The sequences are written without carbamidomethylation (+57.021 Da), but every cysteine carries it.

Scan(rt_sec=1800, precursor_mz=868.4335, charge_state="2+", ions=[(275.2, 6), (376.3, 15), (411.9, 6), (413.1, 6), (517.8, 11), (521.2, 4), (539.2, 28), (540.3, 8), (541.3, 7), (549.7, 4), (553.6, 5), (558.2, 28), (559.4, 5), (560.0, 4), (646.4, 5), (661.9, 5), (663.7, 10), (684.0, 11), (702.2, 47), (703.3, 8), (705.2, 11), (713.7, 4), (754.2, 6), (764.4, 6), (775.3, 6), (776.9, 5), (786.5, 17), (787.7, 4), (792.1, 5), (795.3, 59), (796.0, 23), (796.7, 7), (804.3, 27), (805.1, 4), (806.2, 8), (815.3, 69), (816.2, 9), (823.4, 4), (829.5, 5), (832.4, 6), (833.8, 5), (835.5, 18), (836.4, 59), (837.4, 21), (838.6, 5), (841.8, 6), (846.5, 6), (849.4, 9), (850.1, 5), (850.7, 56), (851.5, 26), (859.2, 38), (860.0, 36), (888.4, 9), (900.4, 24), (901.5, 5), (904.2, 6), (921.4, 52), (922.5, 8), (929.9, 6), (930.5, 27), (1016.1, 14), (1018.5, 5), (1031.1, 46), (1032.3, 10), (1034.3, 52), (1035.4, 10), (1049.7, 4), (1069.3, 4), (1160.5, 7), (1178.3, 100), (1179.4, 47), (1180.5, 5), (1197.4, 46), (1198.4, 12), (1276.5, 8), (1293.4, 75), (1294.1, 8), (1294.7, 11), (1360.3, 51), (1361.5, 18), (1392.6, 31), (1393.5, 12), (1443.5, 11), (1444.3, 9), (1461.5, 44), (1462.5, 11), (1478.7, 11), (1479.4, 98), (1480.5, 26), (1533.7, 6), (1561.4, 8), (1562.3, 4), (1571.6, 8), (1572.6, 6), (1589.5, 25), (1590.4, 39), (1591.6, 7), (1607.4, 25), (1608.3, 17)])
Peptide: KQSVDFTDIYYTQK [0.99]
Modified residues: none; Formula: C79H118N18O26; Monoisotopic mass: 1734.8465 Da; Intensity explained: 68%; Bonds covered: 13 of 13; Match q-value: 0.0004; Order not shown by the fragments: none
Fragment ions:
275.2  y2
376.3  y3
517.8  b9^2
521.2  y4-H2O
539.2  y4
558.2  b5
559.4  b5 iso1
684.0  y5-H2O
702.2  y5
703.3  y5 iso1
705.2  b6
795.3  b13^2 or y13-H2O^2
804.3  y13^2
806.2  b7
815.3  y6
816.2  y6 iso1
859.2  precursor-H2O^2
904.2  b8-NH3
921.4  b8
922.5  b8 iso1
930.5  y7
1031.1  y8
1032.3  y8 iso1
1034.3  b9
1035.4  b9 iso1
1160.5  y9-H2O
1178.3  y9
1179.4  y9 iso1
1197.4  b10
1198.4  b10 iso1
1276.5  y10-NH3
1293.4  y10
1360.3  b11
1361.5  b11 iso1
1392.6  y11
1393.5  y11 iso1
1443.5  b12-H2O
1444.3  b12-H2O iso1
1461.5  b12
1462.5  b12 iso1
1479.4  y12
1480.5  y12 iso1
1571.6  b13-H2O
1589.5  b13
1607.4  y13
1608.3  y13 iso1

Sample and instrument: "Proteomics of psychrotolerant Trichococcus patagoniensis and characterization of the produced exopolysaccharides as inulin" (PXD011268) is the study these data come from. This sample is of Trichococcus patagoniensis origin. The sample: strain: DSM 18806T; material: cells; treatment: growth at 30 °C; extract: French press lysate, in-gel tryptic digest; fraction: gel slice c. The digest was prepared with trypsin. The measurements used LTQ Orbitrap as the mass spectrometer and CID for fragmentation. Fragments were measured at unit resolution, so match them within 0.5 m/z.